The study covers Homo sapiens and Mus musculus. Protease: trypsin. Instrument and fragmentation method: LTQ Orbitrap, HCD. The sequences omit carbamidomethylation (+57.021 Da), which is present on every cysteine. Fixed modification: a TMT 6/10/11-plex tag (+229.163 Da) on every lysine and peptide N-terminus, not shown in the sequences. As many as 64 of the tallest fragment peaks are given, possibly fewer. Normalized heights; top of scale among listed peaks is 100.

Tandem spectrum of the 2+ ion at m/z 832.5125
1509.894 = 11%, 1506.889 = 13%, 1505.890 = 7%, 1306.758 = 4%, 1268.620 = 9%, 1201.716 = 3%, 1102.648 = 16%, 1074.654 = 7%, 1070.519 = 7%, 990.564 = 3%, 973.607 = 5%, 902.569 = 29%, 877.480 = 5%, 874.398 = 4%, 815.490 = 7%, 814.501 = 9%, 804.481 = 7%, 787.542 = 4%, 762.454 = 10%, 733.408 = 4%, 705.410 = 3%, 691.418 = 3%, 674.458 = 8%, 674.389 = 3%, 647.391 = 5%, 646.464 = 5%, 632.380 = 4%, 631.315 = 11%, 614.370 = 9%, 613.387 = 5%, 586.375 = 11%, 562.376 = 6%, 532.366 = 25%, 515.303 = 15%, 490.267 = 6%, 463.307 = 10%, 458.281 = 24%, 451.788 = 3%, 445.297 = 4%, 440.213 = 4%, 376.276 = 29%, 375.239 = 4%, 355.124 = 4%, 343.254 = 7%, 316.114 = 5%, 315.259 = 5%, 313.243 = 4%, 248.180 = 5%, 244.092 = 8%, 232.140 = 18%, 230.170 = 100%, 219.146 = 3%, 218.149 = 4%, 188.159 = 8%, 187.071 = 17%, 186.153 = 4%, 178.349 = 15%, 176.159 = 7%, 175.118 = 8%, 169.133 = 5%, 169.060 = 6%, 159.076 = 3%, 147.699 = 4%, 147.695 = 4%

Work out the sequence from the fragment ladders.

Precursor (2+) at m/z 832.5125: neutral mass 1663.010 Da.

The y-ion series, read from the C-terminus, with a start of 19.018 (water plus a proton):
y1 376.276: +357.258 = K(+229.16)
y2 463.307: +87.031 = S
y3 562.376: +99.069 = V
y4 691.418: +129.042 = E
y5 762.454: +71.036 = A
y6 877.480: +115.026 = D
y7 990.564: +113.084 = L/I
Step from the last y ion to MH+: 673.45 = tentatively K(+229.16) + S, after taking off the terminal +229.16, order unknown

b ladder as read from the N-terminus, with a proton (1.007) as the base:
b2 674.458: +673.451 = tentatively K(+229.16) + S, after taking off the terminal +229.16, order unknown
b3 787.542: +113.084 = L/I
b4 902.569: +115.027 = D
b5 973.607: +71.038 = A
b6 1102.648: +129.041 = E
b7 1201.716: +99.068 = V
Spacing between the final b ion and MH+ minus water: 444.29 = tentatively K(+229.16) + S, order unknown

Result: <673.451>LDAEVSK, incomplete where a mass is shown. L is written for L/I.

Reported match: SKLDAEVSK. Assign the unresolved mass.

The gap of 673.451 is (tmt)-SK(tmt), calculated 673.453.
Peptide mass: 1663.012 Da (calculated).

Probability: 99%
Marked peaks: 230.170: cleaved tag; 316.114: DAE internal; 376.276: y(1); 445.297: y(2)-H2O; 451.788: b(4)^2; 463.307: y(2); 562.376: y(3); 586.375: KLD internal; 646.464: a(2); 674.389: y(4)-NH3; 674.458: b(2); 691.418: y(4); 762.454: y(5); 787.542: b(3); 877.480: y(6); 902.569: b(4); 973.607: b(5); 990.564: y(7); 1074.654: a(6); 1102.648: b(6); 1201.716: b(7)